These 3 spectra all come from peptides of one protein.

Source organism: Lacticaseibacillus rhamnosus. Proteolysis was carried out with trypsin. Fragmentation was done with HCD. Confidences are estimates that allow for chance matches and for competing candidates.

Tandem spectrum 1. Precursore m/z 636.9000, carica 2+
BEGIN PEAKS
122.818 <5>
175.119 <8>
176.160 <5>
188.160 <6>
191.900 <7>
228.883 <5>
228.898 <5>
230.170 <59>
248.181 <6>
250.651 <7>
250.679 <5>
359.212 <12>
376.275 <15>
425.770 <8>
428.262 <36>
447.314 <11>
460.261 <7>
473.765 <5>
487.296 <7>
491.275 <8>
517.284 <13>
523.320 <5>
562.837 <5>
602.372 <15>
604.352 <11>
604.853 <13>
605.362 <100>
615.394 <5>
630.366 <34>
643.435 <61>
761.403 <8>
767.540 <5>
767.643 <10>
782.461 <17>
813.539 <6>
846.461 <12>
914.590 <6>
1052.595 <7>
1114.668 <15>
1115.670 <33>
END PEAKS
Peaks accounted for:
y1 +K(tmt)	376.275
y2 +A	447.314
y4 +PV	643.435
y6 +GI	813.539
y7 +T	914.590
b1 +(tmt)-E	359.212
b2 +T	460.261
b3 +G	517.284
b4 +I	630.366
a4	602.372
intact tag	230.170
Peptide candidates:
* (tmt)-ETGIPVAK(tmt) | 99%

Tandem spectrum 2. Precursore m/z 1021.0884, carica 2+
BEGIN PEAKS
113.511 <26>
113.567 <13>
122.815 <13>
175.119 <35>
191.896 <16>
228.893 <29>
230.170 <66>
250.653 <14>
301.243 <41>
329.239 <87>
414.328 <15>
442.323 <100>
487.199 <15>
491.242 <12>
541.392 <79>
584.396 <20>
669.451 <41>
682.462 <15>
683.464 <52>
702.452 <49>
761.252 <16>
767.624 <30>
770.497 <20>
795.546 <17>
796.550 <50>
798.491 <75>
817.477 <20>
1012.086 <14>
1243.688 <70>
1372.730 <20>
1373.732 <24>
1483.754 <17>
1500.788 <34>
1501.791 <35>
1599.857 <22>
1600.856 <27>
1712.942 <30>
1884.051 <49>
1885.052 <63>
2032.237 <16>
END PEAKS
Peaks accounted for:
y1 +R	175.119
y6	702.452
y7 +D	817.477
y11	1243.688
y12 +E	1372.730
y13 +Q	1500.788
y14 +V	1599.857
y15 +L	1712.942
b1 +(tmt)-V	329.239
b2 +L	442.323
b3 +V	541.392
b4 +Q	669.451
b5 +E	798.491
y13-NH3	1483.754
a1	301.243
a2	414.328
a5	770.497
precursor-H2O++	1012.086
intact tag	230.170
y12 isotope	1373.732
y13 isotope	1501.791
y14 isotope	1600.856
Peptide candidates:
* (tmt)-VLVQEPTVEDTISILR | 99%

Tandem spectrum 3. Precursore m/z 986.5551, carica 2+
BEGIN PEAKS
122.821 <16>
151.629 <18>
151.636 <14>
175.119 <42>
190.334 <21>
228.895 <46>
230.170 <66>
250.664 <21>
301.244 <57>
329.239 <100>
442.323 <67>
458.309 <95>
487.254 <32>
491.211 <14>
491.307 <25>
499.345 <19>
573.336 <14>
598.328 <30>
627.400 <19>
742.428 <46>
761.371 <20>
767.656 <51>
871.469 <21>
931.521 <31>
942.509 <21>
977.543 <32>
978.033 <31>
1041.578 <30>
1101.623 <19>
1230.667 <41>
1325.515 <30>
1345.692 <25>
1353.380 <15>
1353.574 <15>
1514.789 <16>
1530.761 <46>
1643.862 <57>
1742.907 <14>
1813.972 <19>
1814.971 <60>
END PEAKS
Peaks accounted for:
y1 +R	175.119
y4 +AVL	458.309
y5 +D	573.336
y9	931.521
y11 +AV	1101.623
y12 +E	1230.667
y13 +D	1345.692
y15 +GQ	1530.761
y16 +I	1643.862
b1 +(tmt)-V	329.239
b2 +I	442.323
b3 +G	499.345
b4 +Q	627.400
b5 +D	742.428
b6 +E	871.469
b7 +A	942.509
b8 +V	1041.578
b13	1514.789
a1	301.244
precursor-H2O++	977.543
precursor-NH3++	978.033
intact tag	230.170
Peptide candidates:
* (tmt)-VIGQDEAVTAVSDAVLR | 99%

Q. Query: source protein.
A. Chaperone protein ClpB (clpB, A0AB74ICC0).

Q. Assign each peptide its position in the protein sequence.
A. VLVQEPTVEDTISILR (338-353), ETGIPVAK (545-552), VIGQDEAVTAVSDAVLR (572-588).

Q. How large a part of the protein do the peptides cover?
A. 41 out of 868 residues (5%).